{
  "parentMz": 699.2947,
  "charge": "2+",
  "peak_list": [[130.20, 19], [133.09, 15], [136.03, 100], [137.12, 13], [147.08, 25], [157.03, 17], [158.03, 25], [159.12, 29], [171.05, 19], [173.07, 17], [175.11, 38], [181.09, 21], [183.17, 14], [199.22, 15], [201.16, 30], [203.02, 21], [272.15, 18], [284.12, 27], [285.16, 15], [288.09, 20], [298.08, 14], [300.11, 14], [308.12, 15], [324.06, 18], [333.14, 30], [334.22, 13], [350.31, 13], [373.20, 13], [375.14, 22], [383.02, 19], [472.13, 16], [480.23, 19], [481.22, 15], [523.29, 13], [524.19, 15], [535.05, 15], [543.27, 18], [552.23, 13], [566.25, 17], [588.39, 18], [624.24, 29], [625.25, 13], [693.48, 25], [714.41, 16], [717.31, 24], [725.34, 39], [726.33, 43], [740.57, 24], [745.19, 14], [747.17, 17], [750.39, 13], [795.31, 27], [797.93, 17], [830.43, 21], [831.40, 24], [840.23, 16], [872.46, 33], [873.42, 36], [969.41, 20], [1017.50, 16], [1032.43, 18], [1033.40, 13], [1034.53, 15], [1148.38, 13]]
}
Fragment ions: 147.08 y1, 333.14 y2, 480.23 y3, 624.24 y5, 725.34 y6, 872.46 y7, 1032.43 y8, 203.02 b2, 831.40 b7, 175.11 a2, 136.03 Y immonium, 159.12 W immonium, 625.25 y5 iso1, 1033.40 y8 iso1
Plausible peptides:
1. SDYC[Carbamidomethyl]FTGSFWK | 99%
Modifications: carbamidomethylation on C4; Elemental formula: C65H84N14O19S; Theoretical neutral mass: 1396.5758 Da; Bonds covered: 9 of 10; Protein match: Glycosyl transferase, family 2 (Tery_1492, Q115P5); Location: 1257-1267; Taxon: Trichodesmium erythraeum; Observed mass: 1396.575 Da; Order taken from the database: S1-D2

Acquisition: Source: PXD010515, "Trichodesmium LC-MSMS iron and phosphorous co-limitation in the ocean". Sample: Trichodesmium erythraeum IMS101. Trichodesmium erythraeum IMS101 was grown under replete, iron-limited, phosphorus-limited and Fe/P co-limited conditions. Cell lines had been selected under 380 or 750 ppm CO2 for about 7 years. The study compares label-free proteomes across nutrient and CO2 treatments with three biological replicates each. enzyme=trypsin. Spectrometer: Orbitrap Fusion. The fragment scans are low resolution (about ±0.5 m/z).